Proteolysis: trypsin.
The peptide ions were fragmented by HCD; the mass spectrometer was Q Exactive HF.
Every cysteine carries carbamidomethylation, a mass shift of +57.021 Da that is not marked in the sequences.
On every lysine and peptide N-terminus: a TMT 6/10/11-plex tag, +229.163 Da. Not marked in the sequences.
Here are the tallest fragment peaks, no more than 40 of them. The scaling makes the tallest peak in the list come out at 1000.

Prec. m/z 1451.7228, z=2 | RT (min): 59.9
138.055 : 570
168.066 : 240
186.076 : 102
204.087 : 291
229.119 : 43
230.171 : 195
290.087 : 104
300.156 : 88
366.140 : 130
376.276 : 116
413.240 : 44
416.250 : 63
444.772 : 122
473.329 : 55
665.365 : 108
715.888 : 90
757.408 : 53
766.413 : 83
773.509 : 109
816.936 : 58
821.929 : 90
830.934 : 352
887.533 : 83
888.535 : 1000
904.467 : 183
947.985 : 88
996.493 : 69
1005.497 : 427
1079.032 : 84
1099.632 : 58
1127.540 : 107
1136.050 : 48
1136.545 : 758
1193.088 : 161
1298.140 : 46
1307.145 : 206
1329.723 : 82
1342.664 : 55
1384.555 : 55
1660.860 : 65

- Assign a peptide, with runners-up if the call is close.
  WKDPNTETTEFSDFDLLDALS - very strong

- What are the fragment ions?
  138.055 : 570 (unassigned)
168.066 : 240 (unassigned)
186.076 : 102 (unassigned)
204.087 : 291 (unassigned)
229.119 : 43 (int. DL)
230.171 : 195 (cleaved tag)
290.087 : 104 (unassigned)
300.156 : 88 (int. LDA)
366.140 : 130 (unassigned)
376.276 : 116 (unassigned)
413.240 : 44 (int. LLDA)
416.250 : 63 (b1)
444.772 : 122 (unassigned)
473.329 : 55 (unassigned)
665.365 : 108 (unassigned)
715.888 : 90 (unassigned)
757.408 : 53 (unassigned)
766.413 : 83 (unassigned)
773.509 : 109 (b2)
816.936 : 58 (unassigned)
821.929 : 90 (b10-H2O++)
830.934 : 352 (b10++)
887.533 : 83 (unassigned)
888.535 : 1000 (b3)
904.467 : 183 (b11++)
947.985 : 88 (b12++)
996.493 : 69 (b13-H2O++)
1005.497 : 427 (b13++)
1079.032 : 84 (b14++)
1099.632 : 58 (b5)
1127.540 : 107 (b15-H2O++)
1136.050 : 48 (unassigned)
1136.545 : 758 (b15++)
1193.088 : 161 (b16++)
1298.140 : 46 (b18-H2O++)
1307.145 : 206 (b18++)
1329.723 : 82 (b7)
1342.664 : 55 (b19++)
1384.555 : 55 (unassigned)
1660.860 : 65 (b10)